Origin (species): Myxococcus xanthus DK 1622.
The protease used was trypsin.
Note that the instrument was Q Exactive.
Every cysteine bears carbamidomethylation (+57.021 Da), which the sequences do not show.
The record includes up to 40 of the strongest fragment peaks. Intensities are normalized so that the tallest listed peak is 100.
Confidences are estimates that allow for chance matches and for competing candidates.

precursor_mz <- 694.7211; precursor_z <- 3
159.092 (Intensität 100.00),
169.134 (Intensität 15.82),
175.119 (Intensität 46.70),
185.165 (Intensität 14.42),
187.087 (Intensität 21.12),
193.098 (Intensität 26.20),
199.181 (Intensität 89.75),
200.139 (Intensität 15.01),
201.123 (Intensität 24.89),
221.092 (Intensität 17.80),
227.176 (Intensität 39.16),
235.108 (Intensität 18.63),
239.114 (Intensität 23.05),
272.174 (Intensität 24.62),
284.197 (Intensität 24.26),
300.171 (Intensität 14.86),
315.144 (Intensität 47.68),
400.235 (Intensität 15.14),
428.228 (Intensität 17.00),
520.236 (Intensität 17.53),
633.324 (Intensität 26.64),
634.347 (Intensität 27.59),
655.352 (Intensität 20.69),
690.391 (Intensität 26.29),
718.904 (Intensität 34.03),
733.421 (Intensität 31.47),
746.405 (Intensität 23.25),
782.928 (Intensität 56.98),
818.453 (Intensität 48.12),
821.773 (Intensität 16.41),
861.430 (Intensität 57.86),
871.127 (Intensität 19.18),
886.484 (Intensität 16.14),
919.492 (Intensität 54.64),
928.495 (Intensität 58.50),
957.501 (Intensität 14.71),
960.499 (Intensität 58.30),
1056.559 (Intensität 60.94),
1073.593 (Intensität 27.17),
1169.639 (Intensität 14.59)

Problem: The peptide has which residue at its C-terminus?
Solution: R, that is, arginine.

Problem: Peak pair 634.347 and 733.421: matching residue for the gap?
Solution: Measured gap 99.074 versus residue mass 99.068: a match to valine (V).

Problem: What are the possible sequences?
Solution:
- LLGYAGAGPLLHWVSISATR	0.99

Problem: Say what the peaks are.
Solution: imm W (159.092); y1 (175.119); GY-28 internal (193.098); a2 (199.181); SI internal (201.123); GY internal (221.092); b2 (227.176); YA internal (235.108); b3 (284.197); y6 (634.347); y12^2+ (690.391); y13^2+ (718.904); y7 (733.421); y15^2+ (782.928); y16^2+ (818.453); y8 (919.492); y18^2+ (928.495); y9 (1056.559); y10 (1169.639)

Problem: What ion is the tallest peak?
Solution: It is imm W at m/z 159.092: the immonium ion of tryptophan.

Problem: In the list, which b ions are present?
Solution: b2 and b3.